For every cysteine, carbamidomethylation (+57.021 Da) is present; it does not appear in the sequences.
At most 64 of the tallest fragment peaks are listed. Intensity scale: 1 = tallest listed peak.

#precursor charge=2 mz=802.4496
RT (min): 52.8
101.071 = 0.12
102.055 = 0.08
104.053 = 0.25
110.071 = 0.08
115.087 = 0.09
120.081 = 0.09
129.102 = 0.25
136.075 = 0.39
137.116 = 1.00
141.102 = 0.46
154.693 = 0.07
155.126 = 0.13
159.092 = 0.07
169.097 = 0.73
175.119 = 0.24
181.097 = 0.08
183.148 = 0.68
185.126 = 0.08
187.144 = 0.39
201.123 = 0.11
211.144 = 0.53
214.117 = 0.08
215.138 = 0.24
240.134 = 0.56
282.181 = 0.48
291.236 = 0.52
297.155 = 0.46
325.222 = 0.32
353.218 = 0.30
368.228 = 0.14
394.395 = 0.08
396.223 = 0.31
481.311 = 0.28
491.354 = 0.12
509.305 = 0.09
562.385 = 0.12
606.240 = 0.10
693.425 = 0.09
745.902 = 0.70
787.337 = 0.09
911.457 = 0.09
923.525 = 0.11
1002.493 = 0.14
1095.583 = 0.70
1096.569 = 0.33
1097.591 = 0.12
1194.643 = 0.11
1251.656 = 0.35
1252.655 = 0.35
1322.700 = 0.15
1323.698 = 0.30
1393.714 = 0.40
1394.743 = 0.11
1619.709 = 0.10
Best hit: LPAAGVGDMVMATVK[Label:13C(6)15N(2)]K[Label:13C(6)15N(2)]
Assignment confidence: 0.99
Elemental formula: C57[13C]12H122N14[15N]4O20S2; Calculated monoisotopic mass: 1602.8808 Da; Error: +2.4 ppm; Intensity explained: 62%; Bond coverage: 12 of 15; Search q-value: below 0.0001; Neutral mass: 1602.885 Da
Peak labels:
104.053  immonium M
137.116  y(1)-H2O
155.126  y(1)
183.148  a(2)
211.144  b(2)
214.117  int. GVG
240.134  int. PAA
282.181  b(3)
291.236  y(2)
297.155  int. PAAG
325.222  a(4)
353.218  b(4)
396.223  int. PAAGV
481.311  a(6)
491.354  y(4)
509.305  b(6)
562.385  y(5)
693.425  y(6)
745.902  y(15)^2
911.457  b(10)
923.525  y(8)
1095.583  y(10)
1194.643  y(11)
1251.656  y(12)
1252.655  y(12)+i
1322.700  y(13)

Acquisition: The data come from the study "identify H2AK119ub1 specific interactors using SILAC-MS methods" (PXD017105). The sample was obtained from Homo sapiens. Sample details: strain: HEK293T; material: nuclear extract pull-down; extract: mononucleosome pull-down, in-gel digest; bait: H2AK119ub1 mononucleosome and unmodified H2A mononucleosome mixed. Enzymatic digestion was performed using trypsin. How were the spectra acquired? On Q Exactive, using HCD.